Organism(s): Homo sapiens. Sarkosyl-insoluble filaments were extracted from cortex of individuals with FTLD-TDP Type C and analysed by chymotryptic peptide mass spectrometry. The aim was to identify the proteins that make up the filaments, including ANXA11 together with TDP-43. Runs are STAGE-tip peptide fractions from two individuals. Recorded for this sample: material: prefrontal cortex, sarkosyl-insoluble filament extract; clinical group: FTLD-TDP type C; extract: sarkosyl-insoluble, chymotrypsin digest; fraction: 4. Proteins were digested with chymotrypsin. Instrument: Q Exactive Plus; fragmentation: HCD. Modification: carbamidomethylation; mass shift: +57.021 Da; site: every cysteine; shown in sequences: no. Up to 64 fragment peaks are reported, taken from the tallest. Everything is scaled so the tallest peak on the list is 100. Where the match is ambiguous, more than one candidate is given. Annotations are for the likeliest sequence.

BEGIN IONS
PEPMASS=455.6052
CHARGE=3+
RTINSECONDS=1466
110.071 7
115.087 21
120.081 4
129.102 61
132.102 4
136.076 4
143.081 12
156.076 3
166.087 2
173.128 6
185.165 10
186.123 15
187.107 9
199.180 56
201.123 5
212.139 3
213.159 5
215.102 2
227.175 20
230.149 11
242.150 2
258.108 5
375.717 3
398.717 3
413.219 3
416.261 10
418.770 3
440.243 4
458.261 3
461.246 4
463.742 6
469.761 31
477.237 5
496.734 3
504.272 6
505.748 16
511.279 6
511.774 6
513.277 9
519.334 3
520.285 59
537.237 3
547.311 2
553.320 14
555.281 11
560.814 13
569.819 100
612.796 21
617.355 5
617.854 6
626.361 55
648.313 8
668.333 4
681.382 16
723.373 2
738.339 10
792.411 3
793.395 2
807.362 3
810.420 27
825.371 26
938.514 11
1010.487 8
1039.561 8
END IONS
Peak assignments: y1 +L 132.102; y3 +RQ 416.261; y4 +H 553.320; y5 +Q 681.382; y6 +E 810.420; y7 +K 938.514; y7++ 469.761; y8 +T 1039.561; y8++ 520.285; y9++ +V 569.819; y10++ +L 626.361; b2 +IL 227.175; b10++ 617.355; y2-H2O 242.150; y6-H2O 792.411; y6-NH3 793.395; y7-NH3++ 461.246; y8-H2O++ 511.279; y8-NH3++ 511.774; y9-H2O++ 560.814; a2 199.180; internal VT-CO 173.128; internal LV-CO 185.165; internal VT 201.123; internal TK-H2O 212.139; internal LV 213.159; internal TK 230.149; internal VTKE 458.261; immonium H 110.071; b10++ iso1 617.854
Leading candidate: ILVTKEQHRQL, almost certain, 99%
Modified residues: none | Chemical formula: C60H105N19O17 | Theoretical neutral mass: 1363.7936 Da | Mass error: +0.1 ppm | Intensity explained: 63% | Backbone bonds with an ion: 9 of 10 | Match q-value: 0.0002 | Protein match: Sorting nexin-17 (SNX17, Q15036) | Species: Homo sapiens
Probable co-eluting peptide: AADVGKSGTEREF [z=3] - b2 143.081; y1 166.087; b3 258.108; y6 738.339; y7 825.371; y9 1010.487